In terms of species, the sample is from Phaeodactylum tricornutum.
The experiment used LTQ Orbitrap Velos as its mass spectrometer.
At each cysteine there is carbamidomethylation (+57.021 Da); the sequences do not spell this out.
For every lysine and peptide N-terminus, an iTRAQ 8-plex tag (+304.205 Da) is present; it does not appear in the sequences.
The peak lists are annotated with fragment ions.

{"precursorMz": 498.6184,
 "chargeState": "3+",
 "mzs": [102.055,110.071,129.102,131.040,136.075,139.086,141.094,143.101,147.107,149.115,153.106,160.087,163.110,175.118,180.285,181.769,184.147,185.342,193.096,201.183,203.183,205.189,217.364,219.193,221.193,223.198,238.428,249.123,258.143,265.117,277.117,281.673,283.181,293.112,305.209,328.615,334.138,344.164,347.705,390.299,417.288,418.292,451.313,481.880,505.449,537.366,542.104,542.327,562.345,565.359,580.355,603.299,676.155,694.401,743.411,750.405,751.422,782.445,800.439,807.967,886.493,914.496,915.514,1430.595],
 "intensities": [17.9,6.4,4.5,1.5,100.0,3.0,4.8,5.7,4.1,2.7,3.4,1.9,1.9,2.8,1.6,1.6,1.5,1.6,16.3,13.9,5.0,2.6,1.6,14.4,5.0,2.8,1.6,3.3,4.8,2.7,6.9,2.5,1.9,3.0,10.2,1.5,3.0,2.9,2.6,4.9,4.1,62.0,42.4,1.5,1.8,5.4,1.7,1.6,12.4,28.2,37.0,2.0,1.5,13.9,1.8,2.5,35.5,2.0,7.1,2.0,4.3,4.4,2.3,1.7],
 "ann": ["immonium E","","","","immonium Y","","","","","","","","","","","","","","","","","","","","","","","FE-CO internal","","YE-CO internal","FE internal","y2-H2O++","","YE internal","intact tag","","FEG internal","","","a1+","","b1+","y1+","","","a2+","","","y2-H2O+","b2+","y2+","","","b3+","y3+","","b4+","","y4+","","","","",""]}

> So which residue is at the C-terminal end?
Lysine, written K.

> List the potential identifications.
* LFEGYEK (0.99)